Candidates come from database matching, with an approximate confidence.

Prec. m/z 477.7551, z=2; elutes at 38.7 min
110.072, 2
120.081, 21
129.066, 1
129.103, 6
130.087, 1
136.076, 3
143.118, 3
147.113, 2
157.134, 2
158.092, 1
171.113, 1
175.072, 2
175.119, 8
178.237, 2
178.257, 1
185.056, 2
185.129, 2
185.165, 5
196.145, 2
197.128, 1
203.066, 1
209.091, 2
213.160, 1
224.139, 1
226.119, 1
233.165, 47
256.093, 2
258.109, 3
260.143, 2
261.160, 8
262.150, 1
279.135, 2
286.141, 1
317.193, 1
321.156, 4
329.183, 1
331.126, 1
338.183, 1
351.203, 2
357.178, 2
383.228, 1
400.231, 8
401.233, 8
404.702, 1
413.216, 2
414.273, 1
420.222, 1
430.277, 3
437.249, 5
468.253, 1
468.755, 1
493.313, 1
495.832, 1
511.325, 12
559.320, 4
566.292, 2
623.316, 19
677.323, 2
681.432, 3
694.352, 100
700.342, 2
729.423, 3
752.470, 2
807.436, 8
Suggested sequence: FIAGEVYR
ID confidence: 0.99
Lower-ranked matches: -
Modified residues: none; Monoisotopic mass: 953.4971 Da; Precursor error: -1.5 ppm; Intensity explained: 70%; Bond coverage: 7 of 7; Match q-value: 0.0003; Neutral mass: 953.496 Da
Fragment ions: 175.119 (y1), 338.183 (y2), 437.249 (y3), 566.292 (y4), 623.316 (y5), 694.352 (y6), 807.436 (y7), 261.160 (b2), 158.092 (y1-NH3), 321.156 (y2-NH3), 420.222 (y3-NH3), 677.323 (y6-NH3), 233.165 (a2), 468.755 (precursor-H2O(2+)), 129.066 (internal AG), 157.134 (internal IA-CO), 185.129 (internal IA), 258.109 (internal AGE), 286.141 (internal GEV), 357.178 (internal AGEV), 120.081 (F immonium), 136.076 (Y immonium)

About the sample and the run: The sample was taken from Moorella thermoacetica ATCC 39073. Sample conditions: strain: ATCC 39073. Protein cleavage by trypsin. Mass spectrometer Orbitrap Fusion Lumos, fragmentation HCD.